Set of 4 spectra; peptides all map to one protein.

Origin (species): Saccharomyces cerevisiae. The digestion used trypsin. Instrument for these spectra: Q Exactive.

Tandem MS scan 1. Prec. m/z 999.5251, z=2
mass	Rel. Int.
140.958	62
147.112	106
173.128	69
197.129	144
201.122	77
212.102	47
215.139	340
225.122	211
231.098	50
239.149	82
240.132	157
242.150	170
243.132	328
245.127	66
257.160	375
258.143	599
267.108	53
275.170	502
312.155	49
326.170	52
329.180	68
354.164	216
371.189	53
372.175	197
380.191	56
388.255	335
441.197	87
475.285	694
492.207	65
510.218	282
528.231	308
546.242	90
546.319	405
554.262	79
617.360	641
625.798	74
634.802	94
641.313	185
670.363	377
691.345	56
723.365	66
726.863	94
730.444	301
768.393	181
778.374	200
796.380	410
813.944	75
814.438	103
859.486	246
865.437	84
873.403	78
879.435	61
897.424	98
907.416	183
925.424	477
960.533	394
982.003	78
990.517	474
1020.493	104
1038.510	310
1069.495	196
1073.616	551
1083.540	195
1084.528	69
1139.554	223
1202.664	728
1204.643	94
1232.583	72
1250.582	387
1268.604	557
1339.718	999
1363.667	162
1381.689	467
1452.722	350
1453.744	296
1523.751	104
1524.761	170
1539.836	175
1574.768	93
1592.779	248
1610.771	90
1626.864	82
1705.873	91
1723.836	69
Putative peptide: ELESSIHELTEIAASLQK
Chance of being right: 99%
Next best: -
Peak identities:
147.112 y1
173.128 int. SI-CO
201.122 int. SI
215.139 a2
225.122 b2-H2O
231.098 int. TE
242.150 int. LQ
243.132 b2
257.160 y2-H2O
258.143 y2-NH3
267.108 int. HE
275.170 y2
329.180 int. SLQ
354.164 b3-H2O
372.175 b3
380.191 int. IHE
388.255 y3
441.197 b4-H2O
475.285 y4
528.231 b5-H2O
546.242 b5
546.319 y5
617.360 y6
625.798 b11-H2O^2+
634.802 b11^2+
641.313 b6-H2O
670.363 y12^2+
691.345 b12^2+
726.863 b13^2+
730.444 y7
778.374 b7-H2O
796.380 b7
813.944 y15^2+
814.438 y15^2+ iso1
859.486 y8
897.424 a8
907.416 b8-H2O
925.424 b8
960.533 y9
990.517 prec-H2O^2+
1020.493 b9-H2O
1038.510 b9
1073.616 y10
1139.554 b10
1202.664 y11
1250.582 b11-H2O
1268.604 b11
1339.718 y12
1363.667 b12-H2O
1381.689 b12
1452.722 b13
1523.751 b14
1524.761 b14 iso1
1539.836 y14
1592.779 b15-H2O
1626.864 y15
1705.873 b16-H2O

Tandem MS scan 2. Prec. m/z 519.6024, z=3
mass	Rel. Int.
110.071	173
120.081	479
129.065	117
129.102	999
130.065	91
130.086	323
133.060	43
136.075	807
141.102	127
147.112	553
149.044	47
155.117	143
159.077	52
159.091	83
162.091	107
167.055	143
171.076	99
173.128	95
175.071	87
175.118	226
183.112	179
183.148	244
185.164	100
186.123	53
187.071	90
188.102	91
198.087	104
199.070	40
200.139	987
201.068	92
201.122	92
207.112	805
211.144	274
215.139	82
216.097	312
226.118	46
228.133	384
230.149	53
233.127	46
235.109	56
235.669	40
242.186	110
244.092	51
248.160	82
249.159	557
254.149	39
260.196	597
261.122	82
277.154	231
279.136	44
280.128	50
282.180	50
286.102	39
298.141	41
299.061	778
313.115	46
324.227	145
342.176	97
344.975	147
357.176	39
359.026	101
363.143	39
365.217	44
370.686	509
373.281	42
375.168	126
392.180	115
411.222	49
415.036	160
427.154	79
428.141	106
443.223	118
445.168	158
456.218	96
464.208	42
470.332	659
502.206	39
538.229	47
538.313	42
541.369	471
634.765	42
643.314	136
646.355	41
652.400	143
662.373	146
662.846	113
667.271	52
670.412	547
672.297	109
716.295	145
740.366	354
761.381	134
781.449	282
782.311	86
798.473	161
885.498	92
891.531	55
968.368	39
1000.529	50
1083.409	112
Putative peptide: NINTNDSQEAPILK
Chance of being right: 99%
Next best: -
Peak identities:
129.102 y1-H2O
130.086 y1-NH3
147.112 y1
200.139 a2
228.133 b2
235.669 y4^2+
242.186 y2-H2O
260.196 y2
280.128 int. EAP-H2O
282.180 int. API
298.141 int. EAP
324.227 int. PIL
342.176 b3
373.281 y3
411.222 int. EAPI
443.223 b4
445.168 int. NTND
470.332 y4
541.369 y5
652.400 y6-H2O
670.412 y6
672.297 b6
781.449 y7-NH3
798.473 y7
885.498 y8
1000.529 y9

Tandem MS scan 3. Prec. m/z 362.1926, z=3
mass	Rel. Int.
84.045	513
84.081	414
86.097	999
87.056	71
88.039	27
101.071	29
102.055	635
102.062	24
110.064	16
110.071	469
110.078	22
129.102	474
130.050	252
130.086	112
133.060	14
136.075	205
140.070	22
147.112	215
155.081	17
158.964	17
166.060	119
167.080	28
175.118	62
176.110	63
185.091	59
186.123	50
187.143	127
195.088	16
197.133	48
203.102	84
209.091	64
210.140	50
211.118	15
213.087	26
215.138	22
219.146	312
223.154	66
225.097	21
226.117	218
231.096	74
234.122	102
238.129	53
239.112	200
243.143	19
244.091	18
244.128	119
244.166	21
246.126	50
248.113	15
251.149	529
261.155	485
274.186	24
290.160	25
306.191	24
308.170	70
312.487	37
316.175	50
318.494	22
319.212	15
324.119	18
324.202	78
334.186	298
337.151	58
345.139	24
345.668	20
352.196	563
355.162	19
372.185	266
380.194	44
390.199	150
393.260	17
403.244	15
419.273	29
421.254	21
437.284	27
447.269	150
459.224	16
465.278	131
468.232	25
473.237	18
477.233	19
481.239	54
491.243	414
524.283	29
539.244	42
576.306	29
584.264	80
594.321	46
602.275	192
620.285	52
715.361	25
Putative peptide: IHTLETENK
Chance of being right: 99%
Next best: -
Peak identities:
84.045 immonium E-H2O
84.081 immonium K-NH3
86.097 immonium L/I
87.056 immonium N
102.055 immonium E
110.071 immonium H
129.102 y1-H2O
130.086 y1-NH3
147.112 y1
187.143 int. TL-CO
203.102 int. ET-CO
211.118 int. HT-CO
213.087 int. ET-H2O
215.138 int. TL
223.154 a2
231.096 int. ET
239.112 int. HT
243.143 y2-H2O
244.091 int. EN
244.128 y2-NH3
246.126 y4^2+
251.149 b2
261.155 y2
324.202 a3
334.186 b3-H2O
345.139 int. TEN
352.196 b3
372.185 y3-H2O
390.199 y3
437.284 a4
447.269 b4-H2O
465.278 b4
473.237 y4-H2O
477.233 y8-H2O^2+
481.239 int. HTLE
491.243 y4
576.306 b5-H2O
594.321 b5
602.275 y5-H2O
620.285 y5
715.361 y6-H2O

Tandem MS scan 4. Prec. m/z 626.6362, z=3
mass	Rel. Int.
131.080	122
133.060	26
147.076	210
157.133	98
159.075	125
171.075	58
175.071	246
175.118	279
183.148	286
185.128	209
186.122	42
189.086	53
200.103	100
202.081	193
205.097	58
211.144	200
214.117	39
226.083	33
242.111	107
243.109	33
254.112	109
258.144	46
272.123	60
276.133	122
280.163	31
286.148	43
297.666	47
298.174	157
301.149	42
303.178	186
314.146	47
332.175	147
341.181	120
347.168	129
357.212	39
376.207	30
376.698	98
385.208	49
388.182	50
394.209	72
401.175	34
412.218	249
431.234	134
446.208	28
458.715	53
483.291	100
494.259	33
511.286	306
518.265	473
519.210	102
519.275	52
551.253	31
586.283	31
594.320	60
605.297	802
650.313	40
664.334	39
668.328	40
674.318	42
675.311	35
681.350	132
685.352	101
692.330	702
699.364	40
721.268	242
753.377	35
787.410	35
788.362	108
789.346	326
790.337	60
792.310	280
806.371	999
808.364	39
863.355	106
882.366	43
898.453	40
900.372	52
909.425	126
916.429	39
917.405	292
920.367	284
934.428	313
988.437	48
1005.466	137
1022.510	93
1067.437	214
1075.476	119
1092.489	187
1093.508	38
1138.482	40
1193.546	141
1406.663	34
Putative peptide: SSPLSNVTSAQNSSSQQR
Chance of being right: 99%
Next best: -
Peak identities:
131.080 int. SA-CO
147.076 a2
159.075 int. SA
171.075 int. TS-H2O
175.071 b2
175.118 y1
183.148 int. PL-CO
186.122 int. NV-CO
189.086 int. TS
200.103 int. AQ
202.081 int. SN
211.144 int. PL
214.117 int. NV
243.109 int. QN
254.112 b3-H2O
272.123 b3
280.163 int. SPL-H2O
286.148 y2-NH3
298.174 int. SPL
301.149 int. SNV
303.178 y2
314.146 int. AQN
357.212 a4
385.208 b4
388.182 int. TSAQ
401.175 int. SAQN
412.218 int. PLSN
431.234 y3
458.715 y8-H2O^2+
511.286 int. PLSNV
518.265 y4
586.283 b6
605.297 y5
668.328 b7-NH3
674.318 y6-H2O
675.311 y6-NH3
685.352 b7
692.330 y6
788.362 y7-H2O
789.346 y7-NH3
806.371 y7
916.429 y8-H2O
917.405 y8-NH3
934.428 y8
988.437 y9-NH3
1005.466 y9
1075.476 y10-NH3
1092.489 y10
1193.546 y11
1406.663 y13

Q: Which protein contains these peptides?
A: Transcriptional activator of sulfur metabolism MET4 (MET4, P32389).

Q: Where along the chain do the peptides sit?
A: SSPLSNVTSAQNSSSQQR (306-323), NINTNDSQEAPILK (410-423), ELESSIHELTEIAASLQK (613-630), IHTLETENK (632-640).

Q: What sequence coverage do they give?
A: That is 59 of 672 residues, so 9%.